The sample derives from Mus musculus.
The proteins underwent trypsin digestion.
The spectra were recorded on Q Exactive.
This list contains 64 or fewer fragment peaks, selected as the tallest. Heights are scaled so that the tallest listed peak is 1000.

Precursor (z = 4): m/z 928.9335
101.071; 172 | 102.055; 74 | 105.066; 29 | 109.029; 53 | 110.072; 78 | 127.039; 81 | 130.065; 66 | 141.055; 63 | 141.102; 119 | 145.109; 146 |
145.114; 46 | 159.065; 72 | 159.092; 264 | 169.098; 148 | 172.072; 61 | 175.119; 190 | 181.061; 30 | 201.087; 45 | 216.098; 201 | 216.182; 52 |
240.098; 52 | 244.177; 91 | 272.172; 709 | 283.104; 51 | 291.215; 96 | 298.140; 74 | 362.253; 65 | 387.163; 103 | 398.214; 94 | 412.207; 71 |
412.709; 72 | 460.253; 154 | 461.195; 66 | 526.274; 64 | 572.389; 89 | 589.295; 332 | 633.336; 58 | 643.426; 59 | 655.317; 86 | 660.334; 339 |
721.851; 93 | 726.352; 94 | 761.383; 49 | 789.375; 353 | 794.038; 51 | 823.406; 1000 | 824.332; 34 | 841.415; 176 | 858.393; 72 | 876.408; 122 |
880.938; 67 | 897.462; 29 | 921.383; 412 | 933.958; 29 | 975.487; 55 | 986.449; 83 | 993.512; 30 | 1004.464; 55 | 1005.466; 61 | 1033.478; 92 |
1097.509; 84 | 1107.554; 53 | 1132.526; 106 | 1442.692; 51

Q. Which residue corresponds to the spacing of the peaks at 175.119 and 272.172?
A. Peak-to-peak difference 97.053; matches proline (P), residue mass 97.053.

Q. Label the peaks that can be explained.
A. y_1 +R at 175.119, y_2 +P at 272.172, y_7 at 824.332, y_8 +P at 921.383, y_8++ at 461.195, b_1 +[+144.1021]-V at 244.177, b_3 +SE at 460.253, b_4 +E at 589.295, b_5 +A at 660.334, b_6 +E at 789.375, b_7 +S at 876.408, b_8 +Q at 1004.464, b_9 +Q at 1132.526, b_16++ at 1033.478, b_17++ +Q at 1097.509, y_4-H3PO4 at 398.214, y_5-H3PO4 at 526.274, y_6-H3PO4 at 655.317, y_7-H3PO4 at 726.352, y_8-H3PO4 at 823.406, y_8-H3PO4++ at 412.207, y_10-H3PO4 at 993.512, y_11-H3PO4 at 1107.554, b_7-H2O at 858.393, b_8-H2O at 986.449, a_1 at 216.182, a_6 at 761.383, int(PA-CO) at 141.102, int(PA) at 169.098, int(NG) at 172.072, int(EA) at 201.087, int(SQ) at 216.098, int(PAE) at 298.140, int(SQNG) at 387.163, imm. Q at 101.071, imm. E at 102.055, imm. W at 159.092, tag ion at 145.109, y_8-H3PO4++ isotope at 412.709, b_8 isotope at 1005.466

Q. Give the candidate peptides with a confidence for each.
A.
#1 [+144.1021]-VSEEAESQQWDTSK[+144.1021]GDQVSQNGLPAEQGS[+79.9663]PR, probability 99%

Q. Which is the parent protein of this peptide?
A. Spectrin beta chain, non-erythrocytic 1 (Sptbn1, Q62261), residues 2109 to 2139.

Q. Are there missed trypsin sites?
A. 1, located after K14.